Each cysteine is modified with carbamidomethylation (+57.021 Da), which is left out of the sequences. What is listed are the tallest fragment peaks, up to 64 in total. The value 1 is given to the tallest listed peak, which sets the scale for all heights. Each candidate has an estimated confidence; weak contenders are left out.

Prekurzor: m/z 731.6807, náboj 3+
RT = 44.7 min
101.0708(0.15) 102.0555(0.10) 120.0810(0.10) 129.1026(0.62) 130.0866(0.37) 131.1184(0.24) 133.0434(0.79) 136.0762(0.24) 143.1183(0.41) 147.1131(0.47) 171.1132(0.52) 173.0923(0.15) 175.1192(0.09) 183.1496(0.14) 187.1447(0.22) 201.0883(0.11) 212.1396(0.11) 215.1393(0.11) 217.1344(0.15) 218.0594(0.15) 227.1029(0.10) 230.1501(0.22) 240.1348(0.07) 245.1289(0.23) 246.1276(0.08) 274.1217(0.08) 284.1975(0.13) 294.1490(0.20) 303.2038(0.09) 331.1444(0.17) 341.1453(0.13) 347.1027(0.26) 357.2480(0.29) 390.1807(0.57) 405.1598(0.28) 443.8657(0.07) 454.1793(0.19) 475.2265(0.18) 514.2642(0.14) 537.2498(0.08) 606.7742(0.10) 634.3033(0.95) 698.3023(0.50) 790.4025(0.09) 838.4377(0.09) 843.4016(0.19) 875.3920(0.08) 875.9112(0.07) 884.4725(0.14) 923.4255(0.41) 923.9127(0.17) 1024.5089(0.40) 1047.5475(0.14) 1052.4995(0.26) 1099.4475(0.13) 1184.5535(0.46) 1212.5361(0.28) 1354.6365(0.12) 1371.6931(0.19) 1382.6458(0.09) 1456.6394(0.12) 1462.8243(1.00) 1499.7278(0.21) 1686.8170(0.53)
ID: LGLCGEQGARPENIPFCM[+15.9949]K [0.90]
Modified residues: oxidation on M18
Monoisotopic mass: 2192.0177 Da
Error: +1.2 ppm
Intensity explained: 51%
Backbone bonds with an ion: 7 of 18
Protein: Pyruvate, phosphate dikinase (HMPREF9195_01616, A0AA87NSD1)
Protein positions: 832-850
Order not fixed by the main ion series: L1-G2, C4-N13, P15-F16
Fragment matches:
- 147.1131: y1
- 294.1490: y2
- 454.1793: y3
- 698.3023: y5
- 171.1132: b2
- 284.1975: b3
- 1382.6458: b13
- 129.1026: y1-H2O
- 130.0866: y1-NH3
- 230.1501: y2-CH4SO
- 390.1807: y3-CH4SO
- 537.2498: y4-CH4SO
- 634.3033: y5-CH4SO
- 1371.6931: y12-CH4SO
- 1024.5089: b10-H2O
- 143.1183: a2
- 331.1444: internal-GLC
- 341.1453: internal-PEN
- 347.1027: internal-CGE
- 405.1598: internal-PFC
- 101.0708: Imm-Q
- 102.0555: Imm-E
- 120.0810: Imm-F
- 133.0434: Imm-C(cam)

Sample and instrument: Conditions of this sample: material: cell pellet. Digestion: trypsin. Mass spectrometer: Q Exactive.